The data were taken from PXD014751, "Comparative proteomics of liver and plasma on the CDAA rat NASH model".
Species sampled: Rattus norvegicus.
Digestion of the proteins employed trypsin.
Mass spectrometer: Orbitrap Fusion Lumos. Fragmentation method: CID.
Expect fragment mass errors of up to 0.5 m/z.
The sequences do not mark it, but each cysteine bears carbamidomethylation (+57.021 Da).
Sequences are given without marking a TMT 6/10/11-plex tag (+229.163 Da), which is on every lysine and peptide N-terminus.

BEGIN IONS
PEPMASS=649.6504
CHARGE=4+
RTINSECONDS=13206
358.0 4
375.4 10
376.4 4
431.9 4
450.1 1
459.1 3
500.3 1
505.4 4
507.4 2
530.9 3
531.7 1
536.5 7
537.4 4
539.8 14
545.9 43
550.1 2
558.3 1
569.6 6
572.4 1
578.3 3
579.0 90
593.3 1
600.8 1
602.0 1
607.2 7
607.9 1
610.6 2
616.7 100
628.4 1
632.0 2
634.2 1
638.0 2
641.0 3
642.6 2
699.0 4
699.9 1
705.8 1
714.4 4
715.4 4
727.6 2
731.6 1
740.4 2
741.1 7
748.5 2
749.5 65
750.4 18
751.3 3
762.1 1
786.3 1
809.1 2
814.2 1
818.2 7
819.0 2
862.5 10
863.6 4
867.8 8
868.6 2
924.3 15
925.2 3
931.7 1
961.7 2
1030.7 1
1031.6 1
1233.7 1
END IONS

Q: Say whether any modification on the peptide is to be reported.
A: No, there is none to report.

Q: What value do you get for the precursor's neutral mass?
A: That works out to 2594.572 Da: (m/z − 1.00728) × 4.

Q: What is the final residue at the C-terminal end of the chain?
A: Lysine (K).

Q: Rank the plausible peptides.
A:
* KFPLEPLITHVLPFEK (0.99)

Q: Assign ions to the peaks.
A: {"505.4": "y2", "749.5": "y4", "375.4": "y4(2+)", "862.5": "y5", "431.9": "y5(2+)", "961.7": "y6", "699.0": "b8(2+)", "545.9": "b10(3+)", "867.8": "b11(2+)", "579.0": "b11(3+)", "924.3": "b12(2+)", "616.7": "b12(3+)", "539.8": "b10-H2O(3+)", "750.4": "y4 M+1", "863.6": "y5 M+1"}

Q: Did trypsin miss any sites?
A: Missed cleavage count: 1; located after K1.

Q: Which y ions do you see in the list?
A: y2, y4, y5 and y6.

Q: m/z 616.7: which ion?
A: The peak at m/z 616.7 belongs to b12(3+), i.e. the first 12 residues (KFPLEPLITHVL), charge 3+.

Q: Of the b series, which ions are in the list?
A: b8, b10, b11 and b12.